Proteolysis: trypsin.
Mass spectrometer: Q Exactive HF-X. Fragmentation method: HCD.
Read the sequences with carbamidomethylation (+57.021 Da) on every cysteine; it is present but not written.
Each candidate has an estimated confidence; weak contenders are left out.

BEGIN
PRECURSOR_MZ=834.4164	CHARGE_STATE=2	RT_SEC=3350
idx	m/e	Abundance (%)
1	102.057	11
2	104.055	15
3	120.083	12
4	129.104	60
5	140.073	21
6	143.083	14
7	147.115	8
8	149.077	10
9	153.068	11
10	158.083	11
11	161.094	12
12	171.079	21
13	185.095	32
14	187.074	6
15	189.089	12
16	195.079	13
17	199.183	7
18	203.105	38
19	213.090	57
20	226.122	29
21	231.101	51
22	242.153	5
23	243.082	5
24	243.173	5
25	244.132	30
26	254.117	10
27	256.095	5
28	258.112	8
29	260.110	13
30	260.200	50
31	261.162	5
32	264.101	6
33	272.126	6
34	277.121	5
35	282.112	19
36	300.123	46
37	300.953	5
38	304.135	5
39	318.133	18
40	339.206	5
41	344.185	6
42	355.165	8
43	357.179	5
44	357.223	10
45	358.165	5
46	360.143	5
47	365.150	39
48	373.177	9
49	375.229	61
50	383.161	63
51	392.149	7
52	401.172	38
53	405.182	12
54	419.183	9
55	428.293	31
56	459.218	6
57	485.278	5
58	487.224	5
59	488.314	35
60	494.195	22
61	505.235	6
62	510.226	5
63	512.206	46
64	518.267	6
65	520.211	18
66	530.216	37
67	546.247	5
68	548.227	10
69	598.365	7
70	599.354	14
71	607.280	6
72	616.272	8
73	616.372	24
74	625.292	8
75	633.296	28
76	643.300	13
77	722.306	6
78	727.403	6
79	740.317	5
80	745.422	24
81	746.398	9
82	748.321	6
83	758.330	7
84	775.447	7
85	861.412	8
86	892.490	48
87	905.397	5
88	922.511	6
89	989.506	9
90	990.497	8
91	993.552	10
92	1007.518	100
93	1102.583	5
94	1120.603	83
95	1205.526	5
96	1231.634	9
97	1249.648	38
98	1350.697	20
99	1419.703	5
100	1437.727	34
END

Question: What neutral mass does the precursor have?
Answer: Computed: 1666.818 Da. Method: (m/z − 1.00728) × 2.

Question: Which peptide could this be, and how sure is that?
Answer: ETSTELDFEQIDKL (99%)

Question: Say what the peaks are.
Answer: 1007.518 (y8), 1120.603 (y9), 375.229 (y3), 213.090 (b2-H2O), 231.101 (b2), 260.200 (y2), 892.490 (y7), 300.123 (b3-H2O), 203.105 (a2), 1249.648 (y10), 401.172 (b4-H2O), 530.216 (b5-H2O), 488.314 (y4), 1437.727 (y12), 244.132 (internal DK), 745.422 (y6), 616.372 (y5), 171.079 (internal TS-H2O), 1350.697 (y11), 520.211 (internal DFEQ), 318.133 (b3), 599.354 (y5-NH3), 643.300 (b6-H2O), 405.182 (internal FEQ), 120.083 (immonium F), 189.089 (internal TS), 161.094 (internal TS-CO), 102.057 (a1), 548.227 (b5), 1231.634 (y10-H2O), 989.506 (y8-H2O), 419.183 (b4), 258.112 (internal EQ), 990.497 (y8-NH3), 598.365 (y5-H2O), 392.149 (internal DFE), 758.330 (b7-H2O), 505.235 (internal ELDF), 459.218 (internal TELD), 344.185 (internal TEL), 727.403 (y6-H2O), 518.267 (internal FEQI), 358.165 (internal ELD), 485.278 (internal QIDK), 357.179 (internal QID), 242.153 (internal QI), 1102.583 (y9-H2O), 277.121 (internal FE), 243.173 (y2-NH3), 905.397 (b8-H2O)